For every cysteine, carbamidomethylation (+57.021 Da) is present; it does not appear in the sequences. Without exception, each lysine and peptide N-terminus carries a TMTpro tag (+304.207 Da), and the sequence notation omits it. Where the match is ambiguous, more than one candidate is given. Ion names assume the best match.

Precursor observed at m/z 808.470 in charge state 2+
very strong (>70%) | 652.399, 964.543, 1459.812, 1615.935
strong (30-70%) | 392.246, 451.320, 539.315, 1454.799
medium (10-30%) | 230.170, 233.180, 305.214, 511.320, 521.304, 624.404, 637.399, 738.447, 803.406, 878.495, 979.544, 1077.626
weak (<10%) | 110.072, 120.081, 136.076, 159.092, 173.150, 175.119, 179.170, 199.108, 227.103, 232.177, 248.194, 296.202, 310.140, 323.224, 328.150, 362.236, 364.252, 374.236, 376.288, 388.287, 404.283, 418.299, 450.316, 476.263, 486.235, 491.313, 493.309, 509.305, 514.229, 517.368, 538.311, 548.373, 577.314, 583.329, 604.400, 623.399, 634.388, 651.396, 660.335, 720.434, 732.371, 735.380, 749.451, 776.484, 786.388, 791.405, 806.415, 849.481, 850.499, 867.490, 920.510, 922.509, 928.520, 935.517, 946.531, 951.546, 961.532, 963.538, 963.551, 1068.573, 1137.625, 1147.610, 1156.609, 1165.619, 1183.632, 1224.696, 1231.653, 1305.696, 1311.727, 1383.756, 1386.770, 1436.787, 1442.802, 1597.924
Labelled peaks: 451.320 y1 +K, 637.399 y2 +W, 738.447 y3 +T, 867.490 y4 +E, 964.543 y5 +P, 1077.626 y6 +L, 1224.696 y7 +F, 392.246 b1 +S, 539.315 b2 +F, 652.399 b3 +L, 749.451 b4 +P, 878.495 b5 +E, 979.544 b6 +T, 1165.619 b7 +W, 720.434 y3-H2O, 849.481 y4-H2O, 946.531 y5-H2O, 521.304 b2-H2O, 634.388 b3-H2O, 961.532 b6-H2O, 1147.610 b7-H2O, 364.252 a1, 511.320 a2, 624.404 a3, 850.499 a5, 951.546 a6, 1137.625 a7, 1615.935 precursor, 199.108 internal PE-CO, 227.103 internal PE, 310.140 internal PET-H2O, 328.150 internal PET, 514.229 internal PETW, 120.081 immonium F, 159.092 immonium W, 305.214 whole tag
Best candidate: SFLPETWK, almost certain, 99%
PTMs: only the fixed ones
Elemental formula: C65[13C]14H120N12[15N]4O19
Explained intensity: 69%
Backbone bonds with an ion: 7 of 7
Protein: Alpha-2-macroglobulin-like (LOC103049361, A0A9F5IN91)
Species: Python bivittatus
Observed mass: 1614.925 Da

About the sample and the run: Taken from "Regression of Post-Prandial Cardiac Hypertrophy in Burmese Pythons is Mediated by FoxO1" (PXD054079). Species: Python bivittatus. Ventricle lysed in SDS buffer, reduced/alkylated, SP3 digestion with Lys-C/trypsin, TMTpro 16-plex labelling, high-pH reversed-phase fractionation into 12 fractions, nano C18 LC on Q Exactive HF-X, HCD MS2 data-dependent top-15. Sample details: material: heart ventricle tissue; mixed: pooled feeding timepoints (TMT multiplex). The proteins underwent trypsin digestion. Which instrument? Q Exactive HF-X. Processing: isotope clusters collapsed and converted to charge 1; other peaks left as measured.